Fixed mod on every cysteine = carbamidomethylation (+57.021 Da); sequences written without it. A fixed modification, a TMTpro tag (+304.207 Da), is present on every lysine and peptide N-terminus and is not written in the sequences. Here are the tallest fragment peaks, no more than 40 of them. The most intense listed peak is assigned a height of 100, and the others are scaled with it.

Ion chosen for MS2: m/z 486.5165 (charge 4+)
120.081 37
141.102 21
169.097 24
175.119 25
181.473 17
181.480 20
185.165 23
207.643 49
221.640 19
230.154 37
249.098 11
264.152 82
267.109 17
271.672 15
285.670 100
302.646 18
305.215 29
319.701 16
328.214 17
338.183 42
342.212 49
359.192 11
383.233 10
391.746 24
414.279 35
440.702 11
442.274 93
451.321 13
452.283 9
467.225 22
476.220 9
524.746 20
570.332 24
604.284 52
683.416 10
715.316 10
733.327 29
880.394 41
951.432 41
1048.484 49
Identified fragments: y1 +R = 175.119, y2 +Y = 338.183, y3 +E = 467.225, y4 +H = 604.284, y4(2+) = 302.646, y5 +E = 733.327, y6 +F = 880.394, y6(2+) = 440.702, y7 +A = 951.432, y7(2+) = 476.220, y8 +P = 1048.484, y8(2+) = 524.746, b1 +H = 442.274, b1(2+) = 221.640, b2 +Q = 570.332, b2(2+) = 285.670, b3 +L = 683.416, b3(2+) = 342.212, b4(2+) +V = 391.746, y5-H2O = 715.316, b4-NH3(2+) = 383.233, a1 = 414.279, PA-CO internal = 141.102, PA internal = 169.097, EH-H2O internal = 249.098, EH internal = 267.109, F immonium = 120.081, tag ion = 305.215
Best hit: HQLVLPAFEHEYR [very strong]
Mods: only the fixed ones
Elemental formula: C84[13C]7H136N22[15N]2O23
Monoisotopic mass: 1942.0386 Da
Mass error: -0.9 ppm
Share of listed intensity explained: 74%
Protein: mRNA (2'-O-methyladenosine-N(6)-)-methyltransferase (Pcif1, P59114)
Location: 606-618
Neutral mass: 1942.037 Da

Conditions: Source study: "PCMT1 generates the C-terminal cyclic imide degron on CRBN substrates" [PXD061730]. The study's record names Homo sapiens and Mus musculus. The sample: run type: fraction series; material: hippocampus; tmt channels: wild type and Crbn knockout mice (4 each); fraction: 14. For digestion, trypsin was used. The mass spectrometer used was Orbitrap Eclipse, with HCD as the fragmentation method.